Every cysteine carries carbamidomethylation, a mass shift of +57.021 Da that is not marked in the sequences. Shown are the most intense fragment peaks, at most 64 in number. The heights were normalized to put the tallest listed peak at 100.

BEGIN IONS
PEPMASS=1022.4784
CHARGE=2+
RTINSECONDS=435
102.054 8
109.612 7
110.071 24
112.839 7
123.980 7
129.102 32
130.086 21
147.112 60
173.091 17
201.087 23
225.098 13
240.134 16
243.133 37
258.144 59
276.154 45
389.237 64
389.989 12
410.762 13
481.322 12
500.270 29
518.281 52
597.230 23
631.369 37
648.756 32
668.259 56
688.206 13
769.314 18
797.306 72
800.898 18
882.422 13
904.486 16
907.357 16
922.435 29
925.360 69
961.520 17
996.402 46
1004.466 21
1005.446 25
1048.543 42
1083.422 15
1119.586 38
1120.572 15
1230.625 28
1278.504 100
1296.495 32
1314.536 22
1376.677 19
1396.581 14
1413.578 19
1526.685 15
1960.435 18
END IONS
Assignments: 147.112 (y1 +K), 276.154 (y2 +E), 389.237 (y3 +L), 518.281 (y4 +E), 631.369 (y5 +L), 904.486 (y8 +SSV), 961.520 (y9 +G), 1048.543 (y10 +S), 1119.586 (y11 +A), 1376.677 (y13 +EQ), 800.898 (y15²⁺ +SH), 922.435 (y18²⁺ +AGD), 201.087 (b2 +AE), 668.259 (b7), 797.306 (b8 +E), 925.360 (b9 +Q), 996.402 (b10 +A), 1083.422 (b11 +S), 1314.536 (b14 +GSS), 1413.578 (b15 +V), 1526.685 (b16 +L), 129.102 (y1-H2O), 130.086 (y1-NH3), 258.144 (y2-H2O), 500.270 (y4-H2O), 1230.625 (y12-NH3), 907.357 (b9-H2O), 1296.495 (b14-H2O), 648.756 (b14-H2O²⁺), 1396.581 (b15-NH3), 173.091 (a2), 769.314 (a8), 225.098 (int(SH)), 243.133 (int(LE)), 102.054 (immonium E), 110.071 (immonium H)
Ranking:
1) AEAGDSHEQASGSSVLELEK, 0.99
Formula: C83H134N24O36 | Bonds covered: 14 of 19 | Observed mass: 2042.942 Da | Residues the ladder does not order: A1-E2, A3-D5, S6-H7

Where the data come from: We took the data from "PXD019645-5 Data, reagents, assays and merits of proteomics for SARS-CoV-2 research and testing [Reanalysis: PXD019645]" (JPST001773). Protease used: trypsin. Spectrometer: Orbitrap Fusion Lumos.